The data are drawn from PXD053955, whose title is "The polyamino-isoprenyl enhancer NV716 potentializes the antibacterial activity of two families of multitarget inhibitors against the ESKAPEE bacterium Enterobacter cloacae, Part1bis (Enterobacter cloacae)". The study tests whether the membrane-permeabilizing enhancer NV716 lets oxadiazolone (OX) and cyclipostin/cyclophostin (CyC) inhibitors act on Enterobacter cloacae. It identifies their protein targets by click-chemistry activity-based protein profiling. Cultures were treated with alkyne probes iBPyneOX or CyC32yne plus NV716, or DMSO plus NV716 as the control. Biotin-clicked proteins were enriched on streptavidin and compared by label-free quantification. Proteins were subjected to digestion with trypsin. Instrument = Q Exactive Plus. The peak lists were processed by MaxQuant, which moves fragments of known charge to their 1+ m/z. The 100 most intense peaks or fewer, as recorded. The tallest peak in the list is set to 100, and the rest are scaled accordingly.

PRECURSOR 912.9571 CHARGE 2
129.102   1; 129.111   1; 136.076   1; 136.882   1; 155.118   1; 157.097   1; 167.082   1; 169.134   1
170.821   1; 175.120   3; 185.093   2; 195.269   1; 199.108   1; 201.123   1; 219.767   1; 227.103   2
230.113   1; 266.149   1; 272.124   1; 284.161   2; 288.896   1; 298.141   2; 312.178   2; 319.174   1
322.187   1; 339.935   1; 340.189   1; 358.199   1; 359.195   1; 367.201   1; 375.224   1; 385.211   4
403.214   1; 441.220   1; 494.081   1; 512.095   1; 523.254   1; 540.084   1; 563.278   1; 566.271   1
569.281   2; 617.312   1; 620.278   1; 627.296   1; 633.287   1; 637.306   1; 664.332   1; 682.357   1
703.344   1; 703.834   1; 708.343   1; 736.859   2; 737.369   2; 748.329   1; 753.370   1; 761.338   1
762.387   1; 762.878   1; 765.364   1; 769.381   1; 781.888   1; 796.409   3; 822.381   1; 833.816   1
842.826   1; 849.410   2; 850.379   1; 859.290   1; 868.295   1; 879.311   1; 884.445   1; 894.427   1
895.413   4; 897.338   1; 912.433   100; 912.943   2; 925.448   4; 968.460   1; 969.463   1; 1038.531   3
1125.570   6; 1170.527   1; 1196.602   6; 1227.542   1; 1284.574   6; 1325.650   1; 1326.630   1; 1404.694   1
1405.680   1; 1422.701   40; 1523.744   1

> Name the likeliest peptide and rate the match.
LSTTPEASIENLQEHR - 0.99

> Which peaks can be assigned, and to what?
129.111 immonium R | 175.120 y1 | 199.108 TP internal | 201.123 b2 | 227.103 PE internal | 284.161 b3-18 | 298.141 PEA internal | 312.178 y2 | 375.224 a4 | 385.211 b4-18 | 403.214 b4 | 441.220 y3 | 563.278 y9^2+ | 569.281 y4 | 627.296 PEASIE internal | 682.357 y5 | 703.344 y12-17^2+ | 703.834 y12-17^2+ M+1 | 753.370 y13-18^2+ | 762.387 y13^2+ | 762.878 y13^2+ M+1 | 769.381 b8-18 | 796.409 y6 | 925.448 y7 | 1038.531 y8 | 1125.570 y9 | 1196.602 y10 | 1325.650 y11 | 1404.694 y12-18 | 1405.680 y12-17 | 1422.701 y12 | 1523.744 y13

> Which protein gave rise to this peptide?
Cyclic-guanylate-specific phosphodiesterase (EGK68_22435, A0A427KFQ5), residues 10 to 25; number of other genes with the same peptide: 8.

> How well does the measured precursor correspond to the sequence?
The m/z calculates to 912.9580, so the error is -0.9 ppm.

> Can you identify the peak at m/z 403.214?
m/z 403.214 is labelled b4, which refers to the first 4 residues (LSTT), charge 1+.

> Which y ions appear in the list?
y1, y2, y3, y4, y5, y6, y7, y8, y9, y10, y11, y12 and y13.